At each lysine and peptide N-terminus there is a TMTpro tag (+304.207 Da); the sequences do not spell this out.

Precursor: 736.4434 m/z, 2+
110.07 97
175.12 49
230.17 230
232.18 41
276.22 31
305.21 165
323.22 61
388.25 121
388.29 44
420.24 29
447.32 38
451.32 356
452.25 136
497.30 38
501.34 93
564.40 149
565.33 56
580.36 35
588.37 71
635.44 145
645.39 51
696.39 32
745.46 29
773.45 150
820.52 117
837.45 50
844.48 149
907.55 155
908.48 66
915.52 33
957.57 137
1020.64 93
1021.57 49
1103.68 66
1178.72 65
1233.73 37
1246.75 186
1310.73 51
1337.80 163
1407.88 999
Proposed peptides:
  M(+15.99)LSGQALK (almost certain, 99%)
Elemental formula: C52[13C]14H116N12[15N]4O18S
Explained intensity: 47%
Cleavages seen: 6 of 7
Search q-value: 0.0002
Source protein: ATP-dependent translocase ABCB1 (Abcb1a, P21447)
Protein positions: 874-881
Organism: Mus musculus
Stretches of unproven order: G4-Q5
Labelled peaks:
y1 451.32
intact tag 305.21
y6 907.55
b5-CH4SO 773.45
y2 564.40
b6-CH4SO 844.48
y3 635.44
b7-CH4SO 957.57
b1 452.25
y5 820.52
y7 1020.64
b2-CH4SO 501.34
b3-CH4SO 588.37
b6 908.48
b2 565.33
b4-CH4SO 645.39
b5 837.45
b7 1021.57

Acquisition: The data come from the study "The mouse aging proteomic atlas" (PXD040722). The origin of the sample is Mus musculus. Proteomic atlas of aging across eight mouse tissues (aorta, brain, heart, kidney, liver, lung, gastrocnemius muscle, abdominal skin) from male mice aged 6, 15, 24 and 30 months, with 4 biological replicates per age. Whole-tissue lysates and, for five tissues, a low-soluble protein-enriched fraction were analysed with TMT16plex labelling, so each multiplexed run combines all ages. The sample: strain: C57BL/6J; genotype: wild type; mixed in run: ages 6, 15, 24 and 30 months. The digestion used trypsin. The instrument was Orbitrap Fusion Lumos.